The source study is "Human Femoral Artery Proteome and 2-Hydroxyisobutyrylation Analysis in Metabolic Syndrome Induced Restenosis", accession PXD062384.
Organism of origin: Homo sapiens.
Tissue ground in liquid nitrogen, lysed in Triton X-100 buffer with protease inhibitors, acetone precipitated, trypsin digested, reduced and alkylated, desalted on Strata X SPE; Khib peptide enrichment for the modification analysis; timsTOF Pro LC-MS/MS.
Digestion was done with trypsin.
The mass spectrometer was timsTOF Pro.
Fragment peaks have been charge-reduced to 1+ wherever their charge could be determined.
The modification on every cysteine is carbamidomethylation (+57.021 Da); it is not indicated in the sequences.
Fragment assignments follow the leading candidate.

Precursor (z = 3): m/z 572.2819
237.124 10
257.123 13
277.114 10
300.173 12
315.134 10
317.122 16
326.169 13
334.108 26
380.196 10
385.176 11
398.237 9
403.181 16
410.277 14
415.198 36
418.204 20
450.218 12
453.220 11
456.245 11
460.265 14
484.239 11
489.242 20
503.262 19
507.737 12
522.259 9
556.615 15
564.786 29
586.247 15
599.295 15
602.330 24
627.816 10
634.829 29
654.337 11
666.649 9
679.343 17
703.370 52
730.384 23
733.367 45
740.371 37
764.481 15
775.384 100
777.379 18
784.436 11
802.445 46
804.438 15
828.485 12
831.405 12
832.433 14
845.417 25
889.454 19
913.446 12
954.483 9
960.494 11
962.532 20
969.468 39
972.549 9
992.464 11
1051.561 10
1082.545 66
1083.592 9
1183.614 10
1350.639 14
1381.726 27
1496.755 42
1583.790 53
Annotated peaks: y4 at 450.22 | y7 at 775.38 | y9 at 969.47 | y10 at 1082.55 | y12++ at 634.83 | y13 at 1381.73 | y14 at 1496.76 | y15 at 1583.79 | b3 at 334.11 | y14-NH3++ at 740.37 | internal PID at 326.17 | internal SDLS at 403.18
Best candidate: MSDLSVIGHPIDSESK
ID confidence: 99%
Formula: C72H119N19O27S | Calculated mass: 1713.8244 Da | Error: -0.3 ppm | Explained intensity: 35% | Bonds covered: 8 of 15 | From protein: Versican core protein (VCAN, P13611) | Location: 1337-1352 | Observed mass: 1713.824 Da